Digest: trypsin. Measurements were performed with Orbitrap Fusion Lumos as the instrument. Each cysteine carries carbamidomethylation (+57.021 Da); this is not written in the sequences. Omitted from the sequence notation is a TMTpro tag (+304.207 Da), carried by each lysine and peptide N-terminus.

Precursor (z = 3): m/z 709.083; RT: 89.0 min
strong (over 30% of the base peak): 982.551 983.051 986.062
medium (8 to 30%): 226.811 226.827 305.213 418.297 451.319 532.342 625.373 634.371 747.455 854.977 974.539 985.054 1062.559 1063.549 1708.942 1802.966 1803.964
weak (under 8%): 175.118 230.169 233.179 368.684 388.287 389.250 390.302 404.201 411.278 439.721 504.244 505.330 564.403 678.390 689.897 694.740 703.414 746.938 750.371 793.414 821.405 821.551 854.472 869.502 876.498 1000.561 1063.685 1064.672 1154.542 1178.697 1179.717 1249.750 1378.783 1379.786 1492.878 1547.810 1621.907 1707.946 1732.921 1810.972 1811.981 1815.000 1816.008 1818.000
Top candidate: ISEIEADLEKLTR - 0.99
Mods: only the fixed ones | Bond coverage: 10 of 12 | Order taken from the database: L8-E9, L11-T12
Fragment assignments: 175.118: y1, 305.213: tag ion, 389.250: y3, 390.302: a1, 411.278: y4^2+, 418.297: b1, 505.330: b2, 532.342: y6^2+, 625.373: y8^2+, 634.371: b3, 689.897: y9^2+, 747.455: b4, 821.551: y4, 854.472: y12^2+, 854.977: y12^2+ isotope, 876.498: b5, 1062.559: b7, 1063.685: y6, 1178.697: y7, 1249.750: y8, 1378.783: y9, 1379.786: y9 isotope, 1707.946: y12, 1708.942: y12 isotope